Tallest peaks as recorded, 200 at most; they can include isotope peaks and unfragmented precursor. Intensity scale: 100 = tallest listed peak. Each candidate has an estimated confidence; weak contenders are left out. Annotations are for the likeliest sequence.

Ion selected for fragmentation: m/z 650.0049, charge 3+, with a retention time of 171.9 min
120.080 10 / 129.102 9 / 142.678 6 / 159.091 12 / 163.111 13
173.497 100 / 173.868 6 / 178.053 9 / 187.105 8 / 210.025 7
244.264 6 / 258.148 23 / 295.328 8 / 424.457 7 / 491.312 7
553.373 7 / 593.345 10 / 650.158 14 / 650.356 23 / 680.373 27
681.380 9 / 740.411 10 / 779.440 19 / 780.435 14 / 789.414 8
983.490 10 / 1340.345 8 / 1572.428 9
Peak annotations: [(680.373, "y6"), (779.440, "y7"), (159.091, "imm W"), (120.080, "imm F"), (983.490, "b9"), (593.345, "y5"), (681.380, "y6 M+1")]
Plausible peptides:
* KDPVPDLM(+15.99)AWVSSFAIR [strong]
PTMs: oxidation on M8 | Formula: C89H138N22O25S | Intensity explained: 24% | Protein: Alpha-N-acetylglucosaminidase (Naglu, O88325) | Protein positions: 463-479 | Organism: Mus musculus

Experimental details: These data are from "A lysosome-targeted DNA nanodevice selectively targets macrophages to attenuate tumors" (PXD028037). Sample species: Mus musculus. The enzyme used for digestion was trypsin. Run on Orbitrap Fusion Lumos, fragmented with HCD.